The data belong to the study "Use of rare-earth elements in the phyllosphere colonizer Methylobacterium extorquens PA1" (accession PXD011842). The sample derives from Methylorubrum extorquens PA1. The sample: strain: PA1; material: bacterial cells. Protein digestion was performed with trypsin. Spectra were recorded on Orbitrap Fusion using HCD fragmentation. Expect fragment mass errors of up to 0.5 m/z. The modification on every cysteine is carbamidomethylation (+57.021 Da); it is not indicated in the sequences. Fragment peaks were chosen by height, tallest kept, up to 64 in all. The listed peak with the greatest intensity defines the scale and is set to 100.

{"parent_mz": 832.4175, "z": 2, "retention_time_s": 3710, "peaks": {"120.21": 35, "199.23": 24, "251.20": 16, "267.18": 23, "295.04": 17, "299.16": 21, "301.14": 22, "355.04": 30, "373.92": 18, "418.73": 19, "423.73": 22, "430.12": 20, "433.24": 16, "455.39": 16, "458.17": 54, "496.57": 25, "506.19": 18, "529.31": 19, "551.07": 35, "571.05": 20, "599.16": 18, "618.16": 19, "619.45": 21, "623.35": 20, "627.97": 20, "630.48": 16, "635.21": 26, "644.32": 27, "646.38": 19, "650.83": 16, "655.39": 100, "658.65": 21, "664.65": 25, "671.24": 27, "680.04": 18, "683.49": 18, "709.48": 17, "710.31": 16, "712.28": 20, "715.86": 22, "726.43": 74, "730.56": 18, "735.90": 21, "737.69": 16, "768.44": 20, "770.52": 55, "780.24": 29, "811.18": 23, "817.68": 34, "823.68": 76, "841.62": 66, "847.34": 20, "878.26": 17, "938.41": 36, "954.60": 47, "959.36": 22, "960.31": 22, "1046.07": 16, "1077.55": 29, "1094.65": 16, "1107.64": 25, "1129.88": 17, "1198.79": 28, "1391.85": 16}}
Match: FFDGGWIDAPTRPGK, 99%
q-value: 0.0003
Observed mass: 1662.820 Da
Order not fixed by the main ion series: P10-R12, P13-K15
Marked peaks:
  301.14 y3
  655.39 y6
  726.43 y7
  841.62 y8
  954.60 y9
  571.05 y10^2+
  627.97 y12^2+
  295.04 b2
  710.31 b6
  938.41 b8
  506.19 b5-18
  267.18 a2
  823.68 precursor-18^2+